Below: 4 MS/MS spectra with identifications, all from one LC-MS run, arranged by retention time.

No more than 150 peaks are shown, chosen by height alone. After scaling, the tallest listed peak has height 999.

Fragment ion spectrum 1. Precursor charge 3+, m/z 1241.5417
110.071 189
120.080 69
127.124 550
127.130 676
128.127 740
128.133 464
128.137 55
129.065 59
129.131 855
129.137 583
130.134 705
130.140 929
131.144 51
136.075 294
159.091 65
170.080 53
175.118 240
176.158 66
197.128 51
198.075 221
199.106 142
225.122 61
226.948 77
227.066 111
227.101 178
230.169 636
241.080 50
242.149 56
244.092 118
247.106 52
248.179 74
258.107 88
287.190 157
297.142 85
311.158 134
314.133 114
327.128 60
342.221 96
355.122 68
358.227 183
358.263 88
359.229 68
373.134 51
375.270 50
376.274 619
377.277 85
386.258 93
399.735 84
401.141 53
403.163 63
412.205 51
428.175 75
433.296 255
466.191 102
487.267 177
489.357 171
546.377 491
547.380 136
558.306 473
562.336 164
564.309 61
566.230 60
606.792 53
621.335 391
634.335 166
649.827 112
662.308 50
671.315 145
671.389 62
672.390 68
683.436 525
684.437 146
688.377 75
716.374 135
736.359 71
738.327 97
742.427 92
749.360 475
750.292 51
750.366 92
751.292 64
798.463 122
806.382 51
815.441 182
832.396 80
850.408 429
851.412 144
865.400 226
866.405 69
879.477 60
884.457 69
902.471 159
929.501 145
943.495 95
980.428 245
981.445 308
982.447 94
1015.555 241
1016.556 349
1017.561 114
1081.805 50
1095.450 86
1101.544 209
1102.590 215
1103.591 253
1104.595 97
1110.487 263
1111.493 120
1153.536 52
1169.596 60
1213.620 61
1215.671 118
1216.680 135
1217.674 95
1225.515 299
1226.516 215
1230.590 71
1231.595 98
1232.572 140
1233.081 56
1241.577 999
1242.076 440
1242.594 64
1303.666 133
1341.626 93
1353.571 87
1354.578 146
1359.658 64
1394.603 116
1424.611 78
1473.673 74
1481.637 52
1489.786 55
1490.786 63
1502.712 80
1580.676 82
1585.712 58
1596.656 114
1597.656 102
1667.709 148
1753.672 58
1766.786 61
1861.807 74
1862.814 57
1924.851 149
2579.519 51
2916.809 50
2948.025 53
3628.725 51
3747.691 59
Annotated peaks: 130.14 = reporter ion, 129.13 = reporter ion, 128.13 = reporter ion, 130.13 = reporter ion, 127.13 = reporter ion, 230.17 = tag ion, 376.27 = y1, 129.14 = reporter ion, 127.12 = reporter ion, 683.44 = y4, 546.38 = y3, 749.36 = b4, 128.13 = reporter ion, 850.41 = b5, 981.45 = b6, 1225.52 = b8, 136.08 = immonium Y, 1110.49 = b7, 1226.52 = b8 isotope, 1101.54 = y8, 110.07 = immonium H, 358.23 = b1, 487.27 = b2, 489.36 = y2, 634.34 = b3, 684.44 = y4 isotope, 1354.58 = b9 isotope, 929.50 = y6, 671.32 = y10-NH3++, 851.41 = b5 isotope, 547.38 = y3 isotope, 798.46 = y5, 1111.49 = b7 isotope, 244.09 = AGD internal, 1596.66 = b12, 1597.66 = b12 isotope, 1231.60 = y9 isotope, 342.22 = y4++, 982.45 = b6 isotope, 1341.63 = y10-NH3, 750.37 = b4 isotope, 358.26 = y1-H2O, 1353.57 = b9, 377.28 = y1 isotope, 399.74 = y5++, 832.40 = b5-H2O, 1424.61 = b10, 1473.67 = y11, 1230.59 = y9, 120.08 = immonium F, 359.23 = b1 isotope, 355.12 = EDQ-H2O internal, 128.14 = reporter ion, 606.79 = y9-H2O++, 1481.64 = b11, 373.13 = EDQ internal, 131.14 = reporter ion
Proposed peptide: (tmt)-QEFDTMEDQAGDYTM(ox)LQDQEGDMDHGLK(tmt) as its M+1 isotope [98%]
Calculated mass: 3720.6272 Da; Backbone bonds with an ion: 21 of 27; Measured neutral mass: 3721.603 Da (M+1 peak); Order not shown by the fragments: Y13-Q17, D18-Q19, G21-D22

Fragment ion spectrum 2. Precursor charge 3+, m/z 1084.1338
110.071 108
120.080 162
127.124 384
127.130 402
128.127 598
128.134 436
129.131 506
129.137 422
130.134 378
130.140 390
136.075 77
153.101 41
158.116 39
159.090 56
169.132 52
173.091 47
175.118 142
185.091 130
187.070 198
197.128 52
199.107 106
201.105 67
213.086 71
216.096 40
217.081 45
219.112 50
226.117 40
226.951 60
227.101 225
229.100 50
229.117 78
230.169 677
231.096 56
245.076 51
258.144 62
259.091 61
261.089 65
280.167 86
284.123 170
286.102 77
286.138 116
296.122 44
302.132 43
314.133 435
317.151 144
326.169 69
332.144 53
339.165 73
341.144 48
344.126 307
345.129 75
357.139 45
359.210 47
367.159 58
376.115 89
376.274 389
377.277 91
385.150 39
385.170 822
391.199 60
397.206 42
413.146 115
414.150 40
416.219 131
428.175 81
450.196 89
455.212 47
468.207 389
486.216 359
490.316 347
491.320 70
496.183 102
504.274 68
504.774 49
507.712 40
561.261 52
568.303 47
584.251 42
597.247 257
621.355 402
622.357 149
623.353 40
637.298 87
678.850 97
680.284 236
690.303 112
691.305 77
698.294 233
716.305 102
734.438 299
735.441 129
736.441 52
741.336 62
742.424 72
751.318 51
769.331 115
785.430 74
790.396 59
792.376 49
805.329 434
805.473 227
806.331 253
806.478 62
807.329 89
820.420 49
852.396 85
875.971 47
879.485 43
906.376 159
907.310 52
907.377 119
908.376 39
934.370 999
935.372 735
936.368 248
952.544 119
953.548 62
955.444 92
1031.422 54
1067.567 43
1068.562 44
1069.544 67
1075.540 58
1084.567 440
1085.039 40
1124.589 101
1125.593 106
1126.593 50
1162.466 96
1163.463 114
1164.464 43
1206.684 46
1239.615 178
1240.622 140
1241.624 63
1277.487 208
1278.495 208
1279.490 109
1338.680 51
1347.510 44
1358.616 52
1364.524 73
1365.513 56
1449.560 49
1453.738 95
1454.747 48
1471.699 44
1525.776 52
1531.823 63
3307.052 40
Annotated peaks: 934.37 = b6, 935.37 = b6 isotope, 230.17 = tag ion, 128.13 = reporter ion, 129.13 = reporter ion, 128.13 = reporter ion, 805.33 = b5, 129.14 = reporter ion, 127.13 = reporter ion, 621.36 = y3, 130.14 = reporter ion, 376.27 = y1, 127.12 = reporter ion, 130.13 = reporter ion, 490.32 = y2, 344.13 = PMD internal, 734.44 = y4, 806.33 = b5 isotope, 936.37 = b6 2nd isotope, 805.47 = y5, 1278.50 = b9 isotope, 1277.49 = b9, 1239.62 = y9, 120.08 = immonium F, 906.38 = a6, 622.36 = y3 isotope, 1240.62 = y9 isotope, 735.44 = y4 isotope, 952.54 = y6, 907.38 = a6 isotope, 286.14 = DAV internal, 1163.46 = b8 isotope, 690.30 = b4, 1279.49 = b9 2nd isotope, 1125.59 = y8 isotope, 1124.59 = y8, 1162.47 = b8, 377.28 = y1 isotope, 376.12 = MED internal, 807.33 = b5 2nd isotope, 691.31 = b4 isotope, 345.13 = PMD internal isotope, 1364.52 = b10, 491.32 = y2 isotope, 1241.62 = y9 2nd isotope, 953.55 = y6 isotope, 806.48 = y5 isotope, 1031.42 = b7, 561.26 = b3, 736.44 = y4 2nd isotope, 1338.68 = y10, 1126.59 = y8 2nd isotope, 359.21 = y4-NH3++, 1068.56 = y7 isotope, 1067.57 = y7, 1164.46 = b8 2nd isotope, 908.38 = a6 2nd isotope
Proposed peptide: (tmt)-GNC(cam)EDEPMDSTMEDAVDGDFALMNK(tmt) as its M+1 isotope [99%]
Calculated mass: 3248.4024 Da; Backbone bonds with an ion: 18 of 24; Measured neutral mass: 3249.380 Da (M+1 peak); Order not shown by the fragments: G1-C3, T11-A15

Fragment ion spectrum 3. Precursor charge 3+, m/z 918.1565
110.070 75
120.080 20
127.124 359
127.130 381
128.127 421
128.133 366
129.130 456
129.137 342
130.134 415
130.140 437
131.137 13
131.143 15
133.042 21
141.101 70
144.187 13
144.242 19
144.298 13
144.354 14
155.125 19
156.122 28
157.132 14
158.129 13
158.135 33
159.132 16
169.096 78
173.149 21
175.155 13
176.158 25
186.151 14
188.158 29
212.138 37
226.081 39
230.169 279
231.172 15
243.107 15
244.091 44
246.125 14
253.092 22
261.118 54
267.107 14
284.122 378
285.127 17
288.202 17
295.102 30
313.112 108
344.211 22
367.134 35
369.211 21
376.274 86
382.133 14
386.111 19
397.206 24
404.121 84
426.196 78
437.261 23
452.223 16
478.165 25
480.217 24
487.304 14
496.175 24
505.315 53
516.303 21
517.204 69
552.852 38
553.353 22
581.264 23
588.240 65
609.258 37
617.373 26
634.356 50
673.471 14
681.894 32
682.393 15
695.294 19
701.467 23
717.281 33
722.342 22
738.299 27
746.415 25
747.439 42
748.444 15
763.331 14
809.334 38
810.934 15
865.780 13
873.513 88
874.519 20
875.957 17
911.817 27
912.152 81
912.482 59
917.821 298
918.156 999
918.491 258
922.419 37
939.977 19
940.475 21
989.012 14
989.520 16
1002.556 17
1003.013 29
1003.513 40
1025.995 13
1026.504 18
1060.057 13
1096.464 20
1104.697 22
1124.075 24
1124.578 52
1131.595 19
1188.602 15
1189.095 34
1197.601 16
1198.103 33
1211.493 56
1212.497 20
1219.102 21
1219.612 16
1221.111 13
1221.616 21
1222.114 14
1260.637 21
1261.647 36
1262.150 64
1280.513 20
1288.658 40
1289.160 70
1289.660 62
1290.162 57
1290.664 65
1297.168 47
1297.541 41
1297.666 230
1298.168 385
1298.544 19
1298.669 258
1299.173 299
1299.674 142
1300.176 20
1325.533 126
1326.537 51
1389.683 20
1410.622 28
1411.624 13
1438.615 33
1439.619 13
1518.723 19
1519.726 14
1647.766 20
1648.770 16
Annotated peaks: 918.16 = p+++ isotope, 129.13 = reporter ion, 130.14 = reporter ion, 128.13 = reporter ion, 130.13 = reporter ion, 127.13 = reporter ion, 128.13 = reporter ion, 127.12 = reporter ion, 129.14 = reporter ion, 917.82 = p+++, 230.17 = tag ion, 918.49 = p+++ 2nd isotope, 873.51 = b4, 376.27 = y1, 912.15 = p-NH3+++, 912.48 = p-NH3+++ isotope, 505.32 = y2, 1124.58 = b13++ isotope, 634.36 = y3, 747.44 = y4, 1003.51 = b11++ isotope, 552.85 = y5++, 1261.65 = b7 isotope, 1189.10 = b14++ isotope, 681.89 = y7++, 1003.01 = b11++, 911.82 = p-H2O+++, 617.37 = y6++, 746.42 = y8++, 1124.08 = b13++, 437.26 = b4++, 701.47 = b2, 344.21 = b1, 553.35 = y5++ isotope, 1104.70 = y5, 1260.64 = b7, 940.48 = y11++ isotope, 1389.68 = b8, 874.52 = b4 isotope, 1647.77 = b10, 1131.60 = b6, 1518.72 = b9, 939.98 = y11++, 1026.50 = y13++ isotope, 1002.56 = b5, 1648.77 = b10 isotope, 810.93 = y9++, 1188.60 = b14++, 231.17 = tag ion isotope, 748.44 = y4 isotope, 131.14 = reporter ion, 682.39 = y7++ isotope, 1519.73 = b9 isotope, 673.47 = a2, 487.30 = y2-H2O, 131.14 = reporter ion, 1026.00 = y13++
Proposed peptide: (tmt)-NK(tmt)GDEEEEEEK(tmt)LEEK(tmt) as its M+1 isotope [99%]
Calculated mass: 2750.4633 Da; Backbone bonds with an ion: 13 of 14; Measured neutral mass: 2751.448 Da (M+1 peak); Order not shown by the fragments: G3-D4

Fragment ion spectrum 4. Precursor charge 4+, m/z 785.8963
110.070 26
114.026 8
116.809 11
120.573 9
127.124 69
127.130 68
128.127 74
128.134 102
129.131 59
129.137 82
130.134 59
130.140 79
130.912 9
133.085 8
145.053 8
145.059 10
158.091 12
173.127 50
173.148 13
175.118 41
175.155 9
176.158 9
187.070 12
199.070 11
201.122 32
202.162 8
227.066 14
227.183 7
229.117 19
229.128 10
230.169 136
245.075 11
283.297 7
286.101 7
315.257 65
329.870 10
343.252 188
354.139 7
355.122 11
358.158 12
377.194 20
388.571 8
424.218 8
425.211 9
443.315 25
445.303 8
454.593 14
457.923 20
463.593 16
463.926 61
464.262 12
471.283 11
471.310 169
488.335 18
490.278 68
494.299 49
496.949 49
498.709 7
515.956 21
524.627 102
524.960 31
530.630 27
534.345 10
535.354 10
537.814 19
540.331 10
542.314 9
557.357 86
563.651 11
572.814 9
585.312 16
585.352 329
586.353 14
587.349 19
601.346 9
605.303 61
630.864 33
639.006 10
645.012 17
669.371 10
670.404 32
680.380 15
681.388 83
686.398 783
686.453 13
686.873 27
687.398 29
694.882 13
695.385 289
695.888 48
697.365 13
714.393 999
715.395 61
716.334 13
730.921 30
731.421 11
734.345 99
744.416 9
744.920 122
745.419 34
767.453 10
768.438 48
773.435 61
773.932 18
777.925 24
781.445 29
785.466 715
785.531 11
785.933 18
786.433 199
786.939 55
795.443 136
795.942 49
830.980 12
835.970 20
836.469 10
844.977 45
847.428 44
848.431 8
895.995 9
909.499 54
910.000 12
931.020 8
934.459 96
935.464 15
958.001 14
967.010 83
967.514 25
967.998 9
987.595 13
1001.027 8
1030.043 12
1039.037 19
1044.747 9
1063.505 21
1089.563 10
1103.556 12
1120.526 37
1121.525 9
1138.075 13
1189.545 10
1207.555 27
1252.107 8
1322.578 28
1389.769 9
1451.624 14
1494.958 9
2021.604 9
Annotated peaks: 695.39 = b8++, 795.44 = b10++, 230.17 = tag ion, 744.92 = b9++, 128.13 = reporter ion, 734.35 = y6, 934.46 = y8, 967.01 = b13++, 129.14 = reporter ion, 130.14 = reporter ion, 128.13 = reporter ion, 127.12 = reporter ion, 490.28 = y4, 127.13 = reporter ion, 605.30 = y5, 463.93 = b8+++, 129.13 = reporter ion, 130.13 = reporter ion, 909.50 = b12++, 173.13 = VT-CO internal, 496.95 = b9+++, 494.30 = b4++, 795.94 = b10++ isotope, 695.89 = b8++ isotope, 844.98 = b11++, 847.43 = y7, 175.12 = y1, 1120.53 = y10, 745.42 = b9++ isotope, 630.86 = b7++, 201.12 = VT internal, 1322.58 = y12, 530.63 = b10+++, 1207.56 = y11, 686.87 = b8-NH3++, 967.51 = b13++ isotope, 1063.51 = y9, 835.97 = b11-H2O++, 377.19 = y3, 587.35 = b6++, 1039.04 = b15++, 229.12 = EV internal, 537.81 = b5++, 645.01 = b13+++, 935.46 = y8 isotope, 227.07 = ED-H2O internal, 1451.62 = y13, 958.00 = b13-H2O++, 716.33 = y6-H2O, 987.60 = b4, 1138.08 = b17-H2O++, 187.07 = GE internal, 1103.56 = b16++, 910.00 = b12++ isotope, 358.16 = LED internal, 464.26 = b8+++ isotope, 158.09 = y1-NH3, 245.08 = ED internal, 563.65 = b11+++, 836.47 = b11-H2O++ isotope, 145.06 = SG internal, 1189.55 = y11-H2O, 329.87 = b4+++, 229.13 = y2-NH3, 1389.77 = b8, 1121.53 = y10 isotope, 848.43 = y7 isotope, 424.22 = y7++
Proposed peptide: (tmt)-K(tmt)REDSVSEVTVEDSGESLEDLMAR as its M+1 isotope [99%]
Calculated mass: 3138.5756 Da; Backbone bonds with an ion: 19 of 23; Measured neutral mass: 3139.556 Da (M+1 peak); Order not shown by the fragments: K1-D4, M22-A23

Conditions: They suggest casein labelled with tandem mass tags (TMT) and measured in four runs, possibly as a method or standard test. Digested with trypsin. Which fragmentation method? HCD.